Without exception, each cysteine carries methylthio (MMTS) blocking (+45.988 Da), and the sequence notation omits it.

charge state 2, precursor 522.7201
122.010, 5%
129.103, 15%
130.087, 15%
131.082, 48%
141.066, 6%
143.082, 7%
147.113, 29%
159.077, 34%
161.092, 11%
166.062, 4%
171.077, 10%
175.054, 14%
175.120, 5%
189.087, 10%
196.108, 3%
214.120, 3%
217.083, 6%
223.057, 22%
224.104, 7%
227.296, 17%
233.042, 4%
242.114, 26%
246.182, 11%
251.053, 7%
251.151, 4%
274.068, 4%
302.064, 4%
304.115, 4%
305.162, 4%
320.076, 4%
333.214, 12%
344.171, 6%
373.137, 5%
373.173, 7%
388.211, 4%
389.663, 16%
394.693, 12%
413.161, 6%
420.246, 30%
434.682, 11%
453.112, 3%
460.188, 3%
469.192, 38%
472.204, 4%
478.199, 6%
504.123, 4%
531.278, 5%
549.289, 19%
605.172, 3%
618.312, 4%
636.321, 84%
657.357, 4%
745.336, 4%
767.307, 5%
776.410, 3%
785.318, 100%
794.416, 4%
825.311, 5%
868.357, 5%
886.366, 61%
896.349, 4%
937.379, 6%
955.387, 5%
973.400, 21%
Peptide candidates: {"ASTCSESSVK": "high"}
Calculated mass: 1043.4263 Da
Mass error: -0.7 ppm
Explained intensity: 73%
Observed mass: 1043.426 Da
Order not shown by the fragments: none
Peak identities:
122.010, 5% [?]
129.103, 15% [y1-H2O]
130.087, 15% [y1-NH3]
131.082, 48% [a2]
141.066, 6% [b2-H2O]
143.082, 7% [?]
147.113, 29% [y1]
159.077, 34% [b2]
161.092, 11% [internal ST-CO]
166.062, 4% [?]
171.077, 10% [internal ST-H2O]
175.054, 14% [?]
175.120, 5% [?]
189.087, 10% [internal ST]
196.108, 3% [?]
214.120, 3% [?]
217.083, 6% [internal SE]
223.057, 22% [internal TC-CO]
224.104, 7% [?]
227.296, 17% [?]
233.042, 4% [internal TC-H2O]
242.114, 26% [b3-H2O]
246.182, 11% [y2]
251.053, 7% [internal TC]
251.151, 4% [?]
274.068, 4% [?]
302.064, 4% [?]
304.115, 4% [internal SES]
305.162, 4% [?]
320.076, 4% [?]
333.214, 12% [y3]
344.171, 6% [?]
373.137, 5% [?]
373.173, 7% [?]
388.211, 4% [?]
389.663, 16% [?]
394.693, 12% [?]
413.161, 6% [?]
420.246, 30% [y4]
434.682, 11% [y8-H2O++]
453.112, 3% [internal CSES]
460.188, 3% [?]
469.192, 38% [?]
472.204, 4% [?]
478.199, 6% [y9-H2O++]
504.123, 4% [?]
531.278, 5% [y5-H2O]
549.289, 19% [y5]
605.172, 3% [?]
618.312, 4% [y6-H2O]
636.321, 84% [y6]
657.357, 4% [?]
745.336, 4% [?]
767.307, 5% [y7-H2O]
776.410, 3% [?]
785.318, 100% [y7]
794.416, 4% [?]
825.311, 5% [?]
868.357, 5% [y8-H2O]
886.366, 61% [y8]
896.349, 4% [?]
937.379, 6% [?]
955.387, 5% [y9-H2O]
973.400, 21% [y9]

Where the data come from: The sample was obtained from Arabidopsis thaliana. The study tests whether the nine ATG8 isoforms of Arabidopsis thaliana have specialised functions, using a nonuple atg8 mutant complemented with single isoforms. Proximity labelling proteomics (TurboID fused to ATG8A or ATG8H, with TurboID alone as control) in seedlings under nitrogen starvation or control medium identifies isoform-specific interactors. Conditions of this sample: strain: Col-0; material: seedlings, 7-day-old; extract: streptavidin pull-down of biotinylated proteins, on-bead trypsin digest. Protease: trypsin. Measured on Orbitrap Exploris 480 (HCD).